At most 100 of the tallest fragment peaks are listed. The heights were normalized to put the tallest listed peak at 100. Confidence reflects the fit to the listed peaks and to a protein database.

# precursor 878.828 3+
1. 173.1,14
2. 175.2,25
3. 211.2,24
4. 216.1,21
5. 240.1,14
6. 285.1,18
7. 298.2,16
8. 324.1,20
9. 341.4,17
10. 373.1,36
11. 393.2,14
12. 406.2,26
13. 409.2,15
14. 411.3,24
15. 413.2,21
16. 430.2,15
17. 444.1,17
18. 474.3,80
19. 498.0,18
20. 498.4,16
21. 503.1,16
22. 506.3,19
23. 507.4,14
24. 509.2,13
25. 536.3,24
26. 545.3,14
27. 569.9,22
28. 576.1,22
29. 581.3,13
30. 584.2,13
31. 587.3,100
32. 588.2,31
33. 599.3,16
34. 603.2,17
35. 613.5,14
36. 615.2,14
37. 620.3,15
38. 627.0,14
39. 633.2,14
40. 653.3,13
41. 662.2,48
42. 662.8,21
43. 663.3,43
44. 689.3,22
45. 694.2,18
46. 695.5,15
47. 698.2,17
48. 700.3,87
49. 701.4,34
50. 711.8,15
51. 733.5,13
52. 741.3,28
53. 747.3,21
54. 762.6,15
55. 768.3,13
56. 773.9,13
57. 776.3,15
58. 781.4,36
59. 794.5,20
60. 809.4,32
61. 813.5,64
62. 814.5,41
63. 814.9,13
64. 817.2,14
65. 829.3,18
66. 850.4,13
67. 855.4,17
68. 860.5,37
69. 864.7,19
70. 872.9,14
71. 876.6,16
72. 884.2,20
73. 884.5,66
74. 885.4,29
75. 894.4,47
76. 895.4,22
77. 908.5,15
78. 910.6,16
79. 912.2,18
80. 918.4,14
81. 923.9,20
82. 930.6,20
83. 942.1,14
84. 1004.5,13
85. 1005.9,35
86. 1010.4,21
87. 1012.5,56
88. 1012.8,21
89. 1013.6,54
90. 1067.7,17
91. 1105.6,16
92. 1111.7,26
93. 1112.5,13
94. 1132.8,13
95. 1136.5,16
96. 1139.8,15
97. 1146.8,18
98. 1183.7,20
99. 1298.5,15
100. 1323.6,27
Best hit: SLPILEQIDIDTNAVQALILTPTR
Estimated probability: 99%
Modified residues: none
Elemental formula: C117H200N30O38
Calculated mass: 2633.4640 Da
Matched intensity: 39%
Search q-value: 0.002
From protein: RNA helicase (Tery_3732, Q10Y86)
Species: Trichodesmium erythraeum
Measured neutral mass: 2633.462 Da
Peptide ends: one end was not made by the enzyme
Order not fixed by the main ion series: S1-P3, L5-E6, D9-A14, P22-T23
Peak annotations:
* 173.1 = a2
* 175.2 = y1
* 298.2 = b3
* 373.1 = y3
* 393.2 = b4-H2O
* 411.3 = b4
* 474.3 = y4
* 506.3 = b5-H2O
* 587.3 = y5
* 588.2 = y5 isotope
* 653.3 = b6
* 700.3 = y6
* 701.4 = y6 isotope
* 762.6 = b14++
* 781.4 = b7
* 813.5 = y7
* 814.5 = y7 isotope
* 884.5 = y8
* 885.4 = y8 isotope
* 894.4 = b8
* 895.4 = b8 isotope
* 1012.5 = y9
* 1105.6 = b10-NH3
* 1111.7 = y10

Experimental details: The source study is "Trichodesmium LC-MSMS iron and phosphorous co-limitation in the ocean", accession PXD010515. The sample was obtained from Trichodesmium erythraeum IMS101. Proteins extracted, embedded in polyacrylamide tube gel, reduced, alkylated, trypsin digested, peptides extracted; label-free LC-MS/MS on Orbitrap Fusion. Sample details: strain: IMS101. Digestion: trypsin. The experiment used Orbitrap Fusion as its mass spectrometer. Low-resolution MS/MS; allow 0.5 m/z on fragment masses.